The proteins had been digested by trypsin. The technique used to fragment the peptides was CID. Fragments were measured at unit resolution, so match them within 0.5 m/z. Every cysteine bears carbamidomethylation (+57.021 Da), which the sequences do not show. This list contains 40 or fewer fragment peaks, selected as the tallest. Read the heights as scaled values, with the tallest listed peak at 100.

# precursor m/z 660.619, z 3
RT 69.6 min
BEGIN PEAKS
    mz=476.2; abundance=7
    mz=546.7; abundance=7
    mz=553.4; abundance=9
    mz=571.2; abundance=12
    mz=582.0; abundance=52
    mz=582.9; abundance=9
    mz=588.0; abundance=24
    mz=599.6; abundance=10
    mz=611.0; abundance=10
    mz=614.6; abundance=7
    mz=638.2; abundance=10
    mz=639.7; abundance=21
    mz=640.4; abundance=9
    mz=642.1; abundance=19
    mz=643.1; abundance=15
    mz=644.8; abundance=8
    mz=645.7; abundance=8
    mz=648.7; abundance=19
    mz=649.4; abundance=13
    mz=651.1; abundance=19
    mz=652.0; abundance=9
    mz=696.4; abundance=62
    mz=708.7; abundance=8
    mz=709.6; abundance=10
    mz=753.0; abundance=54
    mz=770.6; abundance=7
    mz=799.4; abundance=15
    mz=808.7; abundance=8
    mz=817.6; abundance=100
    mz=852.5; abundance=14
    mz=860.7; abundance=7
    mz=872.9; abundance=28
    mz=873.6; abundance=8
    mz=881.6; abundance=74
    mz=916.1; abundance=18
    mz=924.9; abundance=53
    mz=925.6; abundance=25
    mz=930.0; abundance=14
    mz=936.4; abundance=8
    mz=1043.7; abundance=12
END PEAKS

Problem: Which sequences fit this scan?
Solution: MSQEILNVEGMSCGHCK
Certainty: secure, 99%

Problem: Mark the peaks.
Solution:
| m/z | ion |
|---|---|
| 476.2 | b4 |
| 571.2 | b5-H2O |
| 639.7 | y11++ |
| 696.4 | y12++ |
| 753.0 | y13++ |
| 799.4 | b7-NH3 |
| 817.6 | y14++ |
| 881.6 | y15++ |
| 916.1 | y16-H2O++ |
| 924.9 | y16++ |
| 936.4 | y8 |

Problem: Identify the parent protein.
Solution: Copper chaperone CopZ (copZ, A6QK48), residues 1 to 17.

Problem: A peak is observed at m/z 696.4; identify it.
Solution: m/z 696.4 is assigned as y12++, that is, the last 12 residues (LNVEGMSCGHCK), charge 2+.